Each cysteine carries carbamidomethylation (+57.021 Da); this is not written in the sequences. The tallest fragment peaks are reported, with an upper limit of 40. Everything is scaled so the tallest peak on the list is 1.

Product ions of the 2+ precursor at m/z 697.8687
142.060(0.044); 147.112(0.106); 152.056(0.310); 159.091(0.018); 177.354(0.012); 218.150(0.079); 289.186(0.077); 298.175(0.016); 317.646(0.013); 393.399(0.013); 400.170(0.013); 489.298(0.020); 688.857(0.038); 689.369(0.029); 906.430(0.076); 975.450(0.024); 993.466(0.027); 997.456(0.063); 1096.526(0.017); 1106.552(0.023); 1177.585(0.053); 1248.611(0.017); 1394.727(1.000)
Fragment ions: {"147.11": "y(1)", "218.15": "y(2)", "289.19": "y(3)", "489.30": "y(5)", "906.43": "b(8)", "993.47": "b(9)", "1106.55": "b(10)", "1177.59": "b(11)", "1248.61": "b(12)", "975.45": "b(9)-H2O", "688.86": "p-H2O(2+)", "1394.73": "p"}
Call: ERGTSFLDSLAAK, probability 0.90
Calculated monoisotopic mass: 1393.7201 Da
Intensity explained: 74%
Protein: J domain-containing protein (dnj-23, Q22751)
Taxon: Caenorhabditis elegans
Measured neutral mass: 1393.723 Da
Order not shown by the fragments: E1-D8

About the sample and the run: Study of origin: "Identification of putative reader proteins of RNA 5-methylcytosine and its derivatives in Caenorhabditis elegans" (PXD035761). Sample: Caenorhabditis elegans. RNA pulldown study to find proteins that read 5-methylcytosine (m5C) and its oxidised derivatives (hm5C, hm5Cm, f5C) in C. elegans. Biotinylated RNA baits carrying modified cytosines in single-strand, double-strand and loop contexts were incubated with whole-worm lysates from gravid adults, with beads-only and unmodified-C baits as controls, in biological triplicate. The sample: material: whole worm lysate, RNA bait pulldown; time: gravid adult; medium: NGM plates with E. coli HB101. The sample was digested using trypsin. Analysis was carried out on Q Exactive. Fragment peaks have been charge-reduced to 1+ wherever their charge could be determined.